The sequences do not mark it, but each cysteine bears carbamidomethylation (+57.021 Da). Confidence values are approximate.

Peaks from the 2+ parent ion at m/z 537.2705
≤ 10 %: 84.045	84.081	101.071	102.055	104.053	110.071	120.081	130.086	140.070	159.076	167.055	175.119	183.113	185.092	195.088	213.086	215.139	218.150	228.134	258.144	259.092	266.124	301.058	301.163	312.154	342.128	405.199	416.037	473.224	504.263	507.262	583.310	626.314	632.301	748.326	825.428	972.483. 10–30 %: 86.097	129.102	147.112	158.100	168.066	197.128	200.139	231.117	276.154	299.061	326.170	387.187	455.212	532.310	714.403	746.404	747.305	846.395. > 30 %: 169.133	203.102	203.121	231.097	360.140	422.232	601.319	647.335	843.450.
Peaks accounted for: 422.232 (y7++), 843.450 (y7), 203.102 (a2), 601.319 (y5), 231.097 (b2), 169.133 (int(PV-CO)), 360.140 (b3), 197.128 (int(PV)), 714.403 (y6), 86.097 (immonium L/I), 129.102 (y1-H2O), 326.170 (int(PVE)), 147.112 (y1), 455.212 (b4-H2O), 276.154 (y2), 387.187 (y3-H2O), 825.428 (y7-H2O), 84.081 (immonium K-NH3), 405.199 (y3), 84.045 (immonium E-H2O), 102.055 (immonium E), 301.163 (y5++), 258.144 (y2-H2O), 130.086 (y1-NH3), 342.128 (b3-H2O), 473.224 (b4), 213.086 (b2-H2O), 259.092 (int(EE)), 504.263 (y4), 583.310 (y5-H2O), 972.483 (y8)
ID: TEELPVEEK [almost certain]
Mods: none
Elemental formula: C46H76N10O19
Calculated mass: 1072.5288 Da
Cleavages seen: 8 of 8
Observed mass: 1072.526 Da
Stretches of unproven order: none

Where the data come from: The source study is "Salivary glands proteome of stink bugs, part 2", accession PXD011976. Sample organism: Nezara viridula. Sample details: material: salivary glands; sex and stage: mature female; extract: soluble protein extract, trypsin digest. The protease here was trypsin. The spectra were recorded on Q Exactive Plus.